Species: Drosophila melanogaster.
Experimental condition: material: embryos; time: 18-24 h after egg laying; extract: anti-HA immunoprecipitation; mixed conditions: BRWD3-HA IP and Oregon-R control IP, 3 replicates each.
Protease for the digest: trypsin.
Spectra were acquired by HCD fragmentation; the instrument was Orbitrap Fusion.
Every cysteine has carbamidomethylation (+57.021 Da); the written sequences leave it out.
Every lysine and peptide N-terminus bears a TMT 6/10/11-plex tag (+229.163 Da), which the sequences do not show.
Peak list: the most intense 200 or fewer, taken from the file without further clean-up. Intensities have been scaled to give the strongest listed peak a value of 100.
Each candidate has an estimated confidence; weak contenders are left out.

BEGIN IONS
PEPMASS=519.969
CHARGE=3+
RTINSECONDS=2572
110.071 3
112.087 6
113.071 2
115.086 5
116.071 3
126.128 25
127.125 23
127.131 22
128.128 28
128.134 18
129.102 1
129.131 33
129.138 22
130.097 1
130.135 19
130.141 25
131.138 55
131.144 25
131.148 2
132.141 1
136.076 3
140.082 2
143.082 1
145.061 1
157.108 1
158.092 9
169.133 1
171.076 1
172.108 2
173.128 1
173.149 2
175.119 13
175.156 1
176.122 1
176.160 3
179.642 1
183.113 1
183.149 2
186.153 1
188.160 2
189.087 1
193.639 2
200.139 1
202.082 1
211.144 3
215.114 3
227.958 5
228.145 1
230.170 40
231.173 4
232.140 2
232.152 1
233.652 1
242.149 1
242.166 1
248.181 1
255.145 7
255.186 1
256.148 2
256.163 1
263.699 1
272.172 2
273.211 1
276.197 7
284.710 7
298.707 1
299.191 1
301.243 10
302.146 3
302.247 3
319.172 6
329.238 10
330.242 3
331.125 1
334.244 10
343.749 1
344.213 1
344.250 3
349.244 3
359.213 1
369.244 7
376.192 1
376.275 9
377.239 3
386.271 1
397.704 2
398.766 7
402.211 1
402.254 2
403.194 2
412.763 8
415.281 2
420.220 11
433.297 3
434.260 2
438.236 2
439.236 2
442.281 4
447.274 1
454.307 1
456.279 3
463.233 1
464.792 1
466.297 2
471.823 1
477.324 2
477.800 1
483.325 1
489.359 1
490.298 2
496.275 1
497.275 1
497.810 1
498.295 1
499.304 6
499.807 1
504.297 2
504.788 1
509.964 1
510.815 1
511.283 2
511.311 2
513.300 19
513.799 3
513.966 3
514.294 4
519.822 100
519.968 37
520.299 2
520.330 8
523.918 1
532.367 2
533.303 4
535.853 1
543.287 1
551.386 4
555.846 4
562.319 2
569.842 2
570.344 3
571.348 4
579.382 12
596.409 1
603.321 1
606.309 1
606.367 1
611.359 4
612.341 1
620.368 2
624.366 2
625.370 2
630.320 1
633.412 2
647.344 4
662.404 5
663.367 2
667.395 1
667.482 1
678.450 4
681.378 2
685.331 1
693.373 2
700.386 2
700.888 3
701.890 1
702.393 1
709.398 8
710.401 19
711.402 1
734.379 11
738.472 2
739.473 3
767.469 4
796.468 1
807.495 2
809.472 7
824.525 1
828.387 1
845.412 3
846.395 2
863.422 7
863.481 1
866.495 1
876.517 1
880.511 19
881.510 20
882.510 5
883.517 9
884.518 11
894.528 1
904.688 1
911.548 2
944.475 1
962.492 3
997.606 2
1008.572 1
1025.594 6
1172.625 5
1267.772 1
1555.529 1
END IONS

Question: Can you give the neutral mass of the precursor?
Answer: Result 1556.885 Da; calc: (m/z − 1.00728) × 3.

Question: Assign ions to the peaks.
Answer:
imm. R-NH3: 112.09
reporter: 126.13
reporter: 127.13
reporter: 127.13
reporter: 128.13
reporter: 128.13
reporter: 129.13
reporter: 129.14
reporter: 130.14
reporter: 130.14
reporter: 131.14
reporter: 131.14
reporter: 131.15
reporter 13C: 132.14
y1-H2O: 157.11
y1-NH3: 158.09
y1: 175.12
y1 13C: 176.12
b1^2: 193.64
y2-NH3: 215.11
whole tag: 230.17
whole tag 13C: 231.17
y2: 232.14
b2-NH3^2: 233.65
b2^2: 242.17
b3^2: 298.71
y3-NH3: 302.15
y3: 319.17
int(ESN): 331.13
b1: 386.27
y4-H2O: 402.21
y4-NH3: 403.19
b5^2: 412.76
y4: 420.22
b6-H2O^2: 447.27
b6^2: 456.28
b2-NH3: 466.30
b2: 483.33
b7-H2O^2: 504.30
b7-NH3^2: 504.79
b7^2: 513.30
b7^2 13C: 513.80
precursor-H2O^3: 513.97
precursor-NH3^3: 514.29
precursor^3: 519.97
precursor^3 13C: 520.30
y5: 533.30
b8^2: 569.84
b3-NH3: 579.38
b3: 596.41
b9-H2O^2: 611.36
b9^2: 620.37
y6-NH3: 630.32
y6: 647.34
b4-NH3: 678.45
y7: 734.38
b5-NH3: 807.50
b5: 824.53
y8-H2O: 845.41
y8-NH3: 846.40
y8: 863.42
b6-NH3: 894.53
b6: 911.55
y9-H2O: 944.48
y9: 962.49
b7-NH3: 1008.57
b7: 1025.59
y11: 1172.63

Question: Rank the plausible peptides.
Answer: RPIVESNLTSGR (confidence 0.99)